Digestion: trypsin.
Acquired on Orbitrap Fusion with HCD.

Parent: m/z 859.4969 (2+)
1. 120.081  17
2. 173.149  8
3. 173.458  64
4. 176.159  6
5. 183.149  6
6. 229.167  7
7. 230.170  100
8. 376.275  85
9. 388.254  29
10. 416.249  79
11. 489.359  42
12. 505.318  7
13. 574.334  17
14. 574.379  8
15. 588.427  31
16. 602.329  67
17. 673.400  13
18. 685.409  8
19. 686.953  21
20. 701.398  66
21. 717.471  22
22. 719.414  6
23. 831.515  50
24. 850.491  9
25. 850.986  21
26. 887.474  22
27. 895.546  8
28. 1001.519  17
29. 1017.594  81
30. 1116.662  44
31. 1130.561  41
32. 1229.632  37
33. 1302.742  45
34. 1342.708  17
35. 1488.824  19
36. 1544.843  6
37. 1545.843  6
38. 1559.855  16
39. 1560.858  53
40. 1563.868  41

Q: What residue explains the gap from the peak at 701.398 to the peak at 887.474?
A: The spacing of 186.076 matches tryptophan (W), whose residue mass is 186.079.

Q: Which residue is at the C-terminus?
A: Lysine, i.e. K.

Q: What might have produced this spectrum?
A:
#1 (+229.16)-WWVWNEVIK(+229.16), confident

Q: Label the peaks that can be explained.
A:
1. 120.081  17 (n/a)
2. 173.149  8 (n/a)
3. 173.458  64 (n/a)
4. 176.159  6 (n/a)
5. 183.149  6 (n/a)
6. 229.167  7 (n/a)
7. 230.170  100 (intact tag)
8. 376.275  85 (y(1))
9. 388.254  29 (a(1))
10. 416.249  79 (b(1))
11. 489.359  42 (y(2))
12. 505.318  7 (n/a)
13. 574.334  17 (a(2))
14. 574.379  8 (n/a)
15. 588.427  31 (y(3))
16. 602.329  67 (b(2))
17. 673.400  13 (a(3))
18. 685.409  8 (n/a)
19. 686.953  21 (n/a)
20. 701.398  66 (b(3))
21. 717.471  22 (y(4))
22. 719.414  6 (n/a)
23. 831.515  50 (y(5))
24. 850.491  9 (p-H2O++)
25. 850.986  21 (p-NH3++)
26. 887.474  22 (b(4))
27. 895.546  8 (n/a)
28. 1001.519  17 (b(5))
29. 1017.594  81 (y(6))
30. 1116.662  44 (y(7))
31. 1130.561  41 (b(6))
32. 1229.632  37 (b(7))
33. 1302.742  45 (y(8))
34. 1342.708  17 (b(8))
35. 1488.824  19 (n/a)
36. 1544.843  6 (n/a)
37. 1545.843  6 (n/a)
38. 1559.855  16 (n/a)
39. 1560.858  53 (n/a)
40. 1563.868  41 (n/a)

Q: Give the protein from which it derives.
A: Adenylate kinase 9 (AK9, Q5TCS8), residues 1590 to 1598.

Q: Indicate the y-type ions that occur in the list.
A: y1, y2, y3, y4, y5, y6, y7 and y8.

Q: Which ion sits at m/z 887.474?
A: Assignment for m/z 887.474: b(4), i.e. the first 4 residues (WWVW), charge 1+.